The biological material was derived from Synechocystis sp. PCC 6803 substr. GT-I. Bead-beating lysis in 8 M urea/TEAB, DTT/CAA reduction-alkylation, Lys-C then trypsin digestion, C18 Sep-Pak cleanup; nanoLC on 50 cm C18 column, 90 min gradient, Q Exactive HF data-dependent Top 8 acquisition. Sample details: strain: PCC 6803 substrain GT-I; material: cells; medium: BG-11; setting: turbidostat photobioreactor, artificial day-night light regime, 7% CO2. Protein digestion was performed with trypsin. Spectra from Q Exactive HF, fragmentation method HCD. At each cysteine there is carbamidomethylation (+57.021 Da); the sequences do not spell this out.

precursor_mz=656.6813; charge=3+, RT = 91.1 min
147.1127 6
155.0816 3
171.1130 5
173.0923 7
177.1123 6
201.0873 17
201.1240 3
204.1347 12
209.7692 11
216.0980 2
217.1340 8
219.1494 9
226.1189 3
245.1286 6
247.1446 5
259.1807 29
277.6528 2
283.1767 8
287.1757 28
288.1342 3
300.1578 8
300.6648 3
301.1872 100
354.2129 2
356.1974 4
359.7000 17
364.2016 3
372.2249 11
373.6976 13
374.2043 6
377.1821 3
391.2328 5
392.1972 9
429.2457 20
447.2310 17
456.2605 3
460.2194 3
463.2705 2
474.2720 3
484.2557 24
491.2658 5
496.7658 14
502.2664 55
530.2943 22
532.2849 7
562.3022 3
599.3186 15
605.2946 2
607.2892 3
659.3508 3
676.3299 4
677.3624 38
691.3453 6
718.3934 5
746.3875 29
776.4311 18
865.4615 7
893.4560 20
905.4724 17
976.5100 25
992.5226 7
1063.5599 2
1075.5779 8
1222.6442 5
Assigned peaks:
y1: 147.1127
int PG: 155.0816
int VA: 171.1130
int AE-CO: 173.0923
int AE: 201.0873
int LS: 201.1240
y2: 204.1347
int SQ: 216.0980
int PF-CO: 217.1340
int FV-CO: 219.1494
int QP: 226.1189
int PF: 245.1286
int FV: 247.1446
a2: 259.1807
y3-H2O: 283.1767
b2: 287.1757
int VAE: 300.1578
y3: 301.1872
y4-H2O: 354.2129
b3-H2O: 356.1974
y4: 372.2249
b3: 374.2043
int FTGA: 377.1821
int PFF: 392.1972
y5: 429.2457
int SQPF: 460.2194
a4: 474.2720
b4-H2O: 484.2557
int PFFV: 491.2658
b4: 502.2664
y6: 530.2943
int PFFVA: 562.3022
b5: 599.3186
y7-H2O: 659.3508
y7: 677.3624
int PFFVAE: 691.3453
a6: 718.3934
b6: 746.3875
y8: 776.4311
a7: 865.4615
b7: 893.4560
y9: 905.4724
y10: 976.5100
b8: 992.5226
b9: 1063.5599
y11: 1075.5779
y12: 1222.6442
Shortlist: {"[Delta:H(2)C(2)]-FLSQPFFVAEVFTGAPGK": "probable"}
PTMs: an acetaldehyde adduct on the N-terminus
Calculated mass: 1967.0193 Da
Precursor error: +1.4 ppm
Cleavages seen: 16 of 17
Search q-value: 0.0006
Protein: ATP synthase subunit beta (atpD, P26527)
Residues: 420-437
Observed mass: 1967.022 Da